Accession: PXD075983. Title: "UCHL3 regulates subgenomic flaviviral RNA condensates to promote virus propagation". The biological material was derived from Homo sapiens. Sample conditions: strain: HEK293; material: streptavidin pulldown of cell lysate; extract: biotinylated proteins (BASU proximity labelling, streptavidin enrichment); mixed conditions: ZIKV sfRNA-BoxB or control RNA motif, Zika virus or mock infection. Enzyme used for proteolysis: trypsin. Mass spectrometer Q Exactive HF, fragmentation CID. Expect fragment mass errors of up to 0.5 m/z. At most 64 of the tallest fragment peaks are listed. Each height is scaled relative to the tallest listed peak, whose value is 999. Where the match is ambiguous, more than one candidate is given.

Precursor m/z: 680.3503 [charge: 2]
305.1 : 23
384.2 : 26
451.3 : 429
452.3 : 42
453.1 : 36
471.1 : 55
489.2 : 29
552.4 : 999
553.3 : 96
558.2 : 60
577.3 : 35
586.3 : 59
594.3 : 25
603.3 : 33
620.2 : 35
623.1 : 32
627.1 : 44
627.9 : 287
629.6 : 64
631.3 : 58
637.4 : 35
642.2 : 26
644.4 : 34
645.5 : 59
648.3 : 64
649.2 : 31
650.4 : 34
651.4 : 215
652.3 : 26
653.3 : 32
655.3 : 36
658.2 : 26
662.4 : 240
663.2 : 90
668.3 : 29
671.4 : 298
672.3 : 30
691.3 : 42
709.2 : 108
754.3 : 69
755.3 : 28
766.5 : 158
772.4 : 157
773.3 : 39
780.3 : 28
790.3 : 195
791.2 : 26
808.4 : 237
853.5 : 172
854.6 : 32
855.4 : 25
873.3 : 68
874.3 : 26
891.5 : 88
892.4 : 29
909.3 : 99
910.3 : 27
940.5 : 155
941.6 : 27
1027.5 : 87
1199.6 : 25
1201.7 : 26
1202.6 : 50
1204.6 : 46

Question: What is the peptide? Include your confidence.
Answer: TSGSSSSDVTK[+304.2071], probability 99%

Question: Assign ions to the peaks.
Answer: y1 451.3, y2 552.4, y3 651.4, y4 766.5, y5 853.5, y6 940.5, y7 1027.5, y9++ 586.3, b7 594.3, b8 709.2, b9 808.4, b10 909.3, b6-H2O 489.2, b8-H2O 691.3, b9-H2O 790.3, b10-H2O 891.5, a4 305.1, a9 780.3, parent-H2O++ 671.4, y1 M+1 452.3, y2 M+1 553.3, y3 M+1 652.3, b9-H2O M+1 791.2, y5 M+1 854.6, b10-H2O M+1 892.4, b10 M+1 910.3, y6 M+1 941.6

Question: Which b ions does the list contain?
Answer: b7, b8, b9 and b10.